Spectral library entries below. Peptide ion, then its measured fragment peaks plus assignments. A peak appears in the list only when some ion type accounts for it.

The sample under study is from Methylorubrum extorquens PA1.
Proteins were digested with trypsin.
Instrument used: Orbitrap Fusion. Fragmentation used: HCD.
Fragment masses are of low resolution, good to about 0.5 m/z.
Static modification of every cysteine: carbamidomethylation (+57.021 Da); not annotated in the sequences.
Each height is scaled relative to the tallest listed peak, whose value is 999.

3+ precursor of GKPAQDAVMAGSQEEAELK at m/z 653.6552
1) m/z:129.19 I:999 annotation:y1-18
2) m/z:147.17 I:349 annotation:y1
3) m/z:186.10 I:567 annotation:b2
4) m/z:260.16 I:339 annotation:y2
5) m/z:389.34 I:276 annotation:y3
6) m/z:449.81 I:408 annotation:b9^2
7) m/z:589.36 I:298 annotation:y5
8) m/z:718.44 I:590 annotation:y6
9) m/z:767.50 I:695 annotation:b8
10) m/z:829.49 I:313 annotation:y7-17
11) m/z:846.57 I:519 annotation:y7
12) m/z:847.39 I:254 annotation:y7 M+1
13) m/z:898.46 I:444 annotation:b9
14) m/z:990.55 I:760 annotation:y9
15) m/z:1061.67 I:524 annotation:y10
ID confidence: 99%

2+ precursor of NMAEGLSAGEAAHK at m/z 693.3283
1) m/z:129.19 I:173 annotation:y1-18
2) m/z:218.11 I:278 annotation:a2
3) m/z:246.05 I:999 annotation:b2
4) m/z:300.09 I:158 annotation:b3-17
5) m/z:317.09 I:556 annotation:b3
6) m/z:426.19 I:151 annotation:y4
7) m/z:555.42 I:178 annotation:y5
8) m/z:571.12 I:390 annotation:y12^2
9) m/z:683.47 I:168 annotation:y7
10) m/z:703.49 I:176 annotation:b7
11) m/z:770.51 I:351 annotation:y8
12) m/z:940.65 I:358 annotation:y10
13) m/z:1069.63 I:213 annotation:y11
14) m/z:1140.69 I:327 annotation:y12
15) m/z:1141.57 I:282 annotation:y12 M+1
ID confidence: 99%

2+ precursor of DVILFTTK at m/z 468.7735
1) m/z:120.26 I:35 annotation:imm F
2) m/z:129.15 I:61 annotation:y1-18
3) m/z:147.21 I:48 annotation:y1
4) m/z:187.10 I:999 annotation:a2
5) m/z:215.05 I:277 annotation:b2
6) m/z:230.19 I:36 annotation:y2-18
7) m/z:248.10 I:110 annotation:y2
8) m/z:328.09 I:36 annotation:b3
9) m/z:332.18 I:28 annotation:y3-17
10) m/z:349.13 I:133 annotation:y3
11) m/z:478.32 I:67 annotation:y4-18
12) m/z:496.29 I:267 annotation:y4
13) m/z:497.32 I:42 annotation:y4 M+1
14) m/z:591.38 I:24 annotation:y5-18
15) m/z:609.41 I:283 annotation:y5
16) m/z:610.36 I:79 annotation:y5 M+1
17) m/z:704.52 I:23 annotation:y6-18
18) m/z:722.49 I:328 annotation:y6
19) m/z:723.40 I:82 annotation:y6 M+1
ID confidence: 99%

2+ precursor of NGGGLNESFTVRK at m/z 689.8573
1) m/z:129.17 I:513 annotation:y1-18
2) m/z:171.99 I:196 annotation:b2
3) m/z:286.17 I:644 annotation:b4
4) m/z:303.17 I:249 annotation:y2
5) m/z:490.79 I:247 annotation:y8^2
6) m/z:503.33 I:471 annotation:y4
7) m/z:604.39 I:402 annotation:y11^2
8) m/z:633.07 I:725 annotation:y12^2
9) m/z:650.45 I:371 annotation:y5
10) m/z:651.31 I:201 annotation:y5 M+1
11) m/z:737.57 I:521 annotation:y6
12) m/z:866.41 I:226 annotation:y7
13) m/z:980.60 I:999 annotation:y8
14) m/z:981.70 I:342 annotation:y8 M+1
15) m/z:1150.65 I:175 annotation:y10
ID confidence: 99%